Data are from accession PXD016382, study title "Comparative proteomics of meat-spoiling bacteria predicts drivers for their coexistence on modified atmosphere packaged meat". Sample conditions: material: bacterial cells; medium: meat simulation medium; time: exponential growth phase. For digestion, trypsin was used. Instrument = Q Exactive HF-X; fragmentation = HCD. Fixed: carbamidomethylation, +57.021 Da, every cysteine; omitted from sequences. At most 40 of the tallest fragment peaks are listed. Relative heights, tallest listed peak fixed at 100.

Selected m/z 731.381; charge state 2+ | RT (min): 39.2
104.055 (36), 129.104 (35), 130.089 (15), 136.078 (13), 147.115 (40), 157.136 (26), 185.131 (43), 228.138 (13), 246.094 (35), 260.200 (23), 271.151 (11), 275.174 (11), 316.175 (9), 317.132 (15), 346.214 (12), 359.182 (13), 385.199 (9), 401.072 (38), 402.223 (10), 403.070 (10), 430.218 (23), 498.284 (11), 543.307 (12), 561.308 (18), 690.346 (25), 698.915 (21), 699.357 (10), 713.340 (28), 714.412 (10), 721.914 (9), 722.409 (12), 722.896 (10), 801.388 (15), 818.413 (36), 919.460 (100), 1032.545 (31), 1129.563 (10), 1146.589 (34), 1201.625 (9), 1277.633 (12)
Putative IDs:
  LAMNLTQENTAQK (very high)
Mods: none | Chemical formula: C60H104N18O22S | Cleavages seen: 10 of 12 | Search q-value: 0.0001
Peak identities: 104.055 (imm(M)) | 129.104 (y1-18) | 130.089 (y1-17) | 147.115 (y1) | 157.136 (a2) | 185.131 (b2) | 228.138 (internal NL) | 246.094 (internal MN) | 275.174 (y2) | 316.175 (b3) | 317.132 (internal AMN) | 346.214 (y3) | 359.182 (internal MNL) | 402.223 (a4) | 430.218 (b4) | 543.307 (b5) | 561.308 (y5) | 690.346 (y6) | 801.388 (y7-17) | 818.413 (y7) | 919.460 (y8) | 1032.545 (y9) | 1129.563 (y10-17) | 1146.589 (y10) | 1277.633 (y11)